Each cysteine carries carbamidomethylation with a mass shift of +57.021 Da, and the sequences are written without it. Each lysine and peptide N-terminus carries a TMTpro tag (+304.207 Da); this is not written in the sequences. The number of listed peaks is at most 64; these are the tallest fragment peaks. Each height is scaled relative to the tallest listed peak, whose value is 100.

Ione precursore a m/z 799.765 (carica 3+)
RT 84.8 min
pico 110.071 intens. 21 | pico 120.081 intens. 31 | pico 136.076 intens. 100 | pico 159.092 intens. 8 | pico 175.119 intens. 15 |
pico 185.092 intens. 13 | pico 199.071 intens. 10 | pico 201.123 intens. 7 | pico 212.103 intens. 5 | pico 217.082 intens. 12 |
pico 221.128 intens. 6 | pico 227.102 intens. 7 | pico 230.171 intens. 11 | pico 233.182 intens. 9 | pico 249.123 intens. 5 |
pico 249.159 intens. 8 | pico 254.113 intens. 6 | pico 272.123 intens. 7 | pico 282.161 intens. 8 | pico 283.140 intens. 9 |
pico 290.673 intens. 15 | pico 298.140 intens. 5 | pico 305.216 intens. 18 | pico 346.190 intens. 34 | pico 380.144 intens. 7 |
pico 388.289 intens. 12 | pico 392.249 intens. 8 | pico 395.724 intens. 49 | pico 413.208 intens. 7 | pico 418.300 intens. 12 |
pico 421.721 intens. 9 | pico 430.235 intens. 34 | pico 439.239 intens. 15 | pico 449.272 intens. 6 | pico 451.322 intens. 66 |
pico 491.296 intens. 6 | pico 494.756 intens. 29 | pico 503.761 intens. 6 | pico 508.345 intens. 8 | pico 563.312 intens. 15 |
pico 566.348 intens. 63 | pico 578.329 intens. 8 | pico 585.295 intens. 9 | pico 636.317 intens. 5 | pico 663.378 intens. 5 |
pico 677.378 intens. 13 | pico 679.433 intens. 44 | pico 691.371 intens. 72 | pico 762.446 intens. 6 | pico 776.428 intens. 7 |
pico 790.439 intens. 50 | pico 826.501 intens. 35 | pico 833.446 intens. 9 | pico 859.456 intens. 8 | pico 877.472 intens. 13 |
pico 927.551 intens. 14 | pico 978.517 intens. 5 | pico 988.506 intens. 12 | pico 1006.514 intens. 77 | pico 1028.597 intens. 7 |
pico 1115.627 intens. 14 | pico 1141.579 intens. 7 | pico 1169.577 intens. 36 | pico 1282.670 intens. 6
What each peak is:
136.076	Imm-Y
1006.514	b(7)
691.371	b(4)
451.322	y(1)
566.348	y(2)
790.439	b(5)
679.433	y(3)
1169.577	b(8)
826.501	y(4)
120.081	Imm-F
305.216	cleaved tag
563.312	b(3)
927.551	y(5)
1115.627	y(7)
877.472	b(6)
217.082	internal SE
988.506	b(7)-H2O
199.071	internal SE-H2O
392.249	b(1)
859.456	b(6)-H2O
1141.579	a(8)
201.123	internal IS
1028.597	y(6)
380.144	internal SEY
221.128	internal TF-CO
1282.670	b(9)
762.446	a(5)
449.272	b(2)
978.517	a(7)
663.378	a(4)
249.123	internal TF
Plausible peptides:
- SGNQVSEYISTTFLDK - near certain, 99%
Modifications: only the fixed ones; Formula: C94[13C]14H171N21[15N]4O35; Backbone bonds with an ion: 15 of 15; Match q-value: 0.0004; Species: Homo sapiens; Order not shown by the fragments: none

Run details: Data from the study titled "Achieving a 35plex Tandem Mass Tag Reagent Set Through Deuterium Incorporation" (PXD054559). Taxon: Homo sapiens. Recorded for this sample: material: cells. The sample was digested using trypsin. Fragmentation | HCD.